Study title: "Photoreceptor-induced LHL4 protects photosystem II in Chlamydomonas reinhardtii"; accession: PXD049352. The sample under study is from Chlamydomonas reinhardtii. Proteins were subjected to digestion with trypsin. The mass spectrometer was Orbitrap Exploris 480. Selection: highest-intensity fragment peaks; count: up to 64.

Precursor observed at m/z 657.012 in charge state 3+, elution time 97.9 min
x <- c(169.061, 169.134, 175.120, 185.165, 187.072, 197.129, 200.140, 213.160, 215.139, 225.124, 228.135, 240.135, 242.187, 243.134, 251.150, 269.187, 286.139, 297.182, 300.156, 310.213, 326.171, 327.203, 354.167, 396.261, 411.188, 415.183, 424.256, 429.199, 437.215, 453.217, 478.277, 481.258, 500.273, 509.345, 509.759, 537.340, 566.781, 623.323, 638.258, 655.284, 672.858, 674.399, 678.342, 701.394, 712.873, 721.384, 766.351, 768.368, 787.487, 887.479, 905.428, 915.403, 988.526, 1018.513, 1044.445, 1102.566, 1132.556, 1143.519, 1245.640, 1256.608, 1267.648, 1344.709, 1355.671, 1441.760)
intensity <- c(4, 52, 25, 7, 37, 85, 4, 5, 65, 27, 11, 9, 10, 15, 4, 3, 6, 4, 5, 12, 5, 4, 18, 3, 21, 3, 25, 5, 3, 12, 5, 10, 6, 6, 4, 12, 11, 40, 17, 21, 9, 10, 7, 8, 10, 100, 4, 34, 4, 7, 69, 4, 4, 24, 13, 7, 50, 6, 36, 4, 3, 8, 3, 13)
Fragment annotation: y1 +R (175.120) | y3 +FD (437.215) | y4 +W(+31.99) (655.284) | y5 +I (768.368) | y6 +H (905.428) | y6 2+ (453.217) | y7 +I (1018.513) | y7 2+ (509.759) | y8 +N (1132.556) | y8 2+ (566.781) | y9 +I (1245.640) | y9 2+ (623.323) | y10 +V (1344.709) | y10 2+ (672.858) | y11 +P (1441.760) | y11 2+ (721.384) | b2 +EL (243.134) | b4 +EG (429.199) | y4-NH3 (638.258) | y11-NH3 2+ (712.873) | b2-H2O (225.124) | b3-H2O (354.167) | b4-H2O (411.188) | a2 (215.139) | int. EG-H2O (169.061) | int. VP-CO (169.134) | int. VI-CO (185.165) | int. EG (187.072) | int. VP (197.129) | int. IN-CO (200.140) | int. VI (213.160) | int. IN (228.135) | int. IH (251.150) | int. EGV (286.139) | int. LEG (300.156) | int. PVI (310.213) | int. VIN (327.203) | int. PVIN (424.256) | int. INIH (478.277) | int. PVINI (537.340) | int. PVINIH (674.399)
Top candidate: ELEGVPVINIHIW(+31.99)FDR (0.90)
PTMs: dioxidation on W13
Monoisotopic mass: 1968.0105 Da
Matched intensity: 87%
Backbone bonds with an ion: 12 of 15
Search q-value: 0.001
Protein: Phytoene dehydrogenase (PDS, Q6J213)
Position in protein: 365-380
Measured neutral mass: 1968.014 Da
Residues whose order the peaks leave open: E1-L2, E3-G4, F14-D15